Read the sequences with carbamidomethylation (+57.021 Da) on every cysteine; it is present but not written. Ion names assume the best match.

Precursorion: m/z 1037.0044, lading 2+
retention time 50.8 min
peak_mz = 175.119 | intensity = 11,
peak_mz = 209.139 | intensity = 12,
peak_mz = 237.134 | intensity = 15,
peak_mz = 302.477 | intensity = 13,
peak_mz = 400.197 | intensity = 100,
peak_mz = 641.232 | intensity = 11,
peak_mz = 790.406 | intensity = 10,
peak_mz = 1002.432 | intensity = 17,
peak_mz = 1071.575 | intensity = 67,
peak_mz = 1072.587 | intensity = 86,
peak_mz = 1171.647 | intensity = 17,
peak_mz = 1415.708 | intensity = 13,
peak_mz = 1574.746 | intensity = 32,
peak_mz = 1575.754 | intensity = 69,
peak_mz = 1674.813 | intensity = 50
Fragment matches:
175.119 → y1+ +R
790.406 → y7+
1071.575 → y10+ +PAI
1574.746 → y14+
400.197 → b3+ +VYH
1002.432 → b8+
209.139 → int HV-CO
237.134 → int HV
1072.587 → y10+ 13C
Hits:
#1 VYHVCDEVPAIQTGSEIR: 90%
Modifications: only the fixed ones
Error: -2.6 ppm
Backbone bonds with an ion: 5 of 17
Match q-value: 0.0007
Precursor neutral mass: 2071.994 Da

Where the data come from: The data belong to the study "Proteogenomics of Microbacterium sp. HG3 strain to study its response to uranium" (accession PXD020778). The sample originates from Microbacterium sp. Recorded for this sample: strain: HG3. The proteins had been digested by trypsin. Source instrument: Q Exactive HF.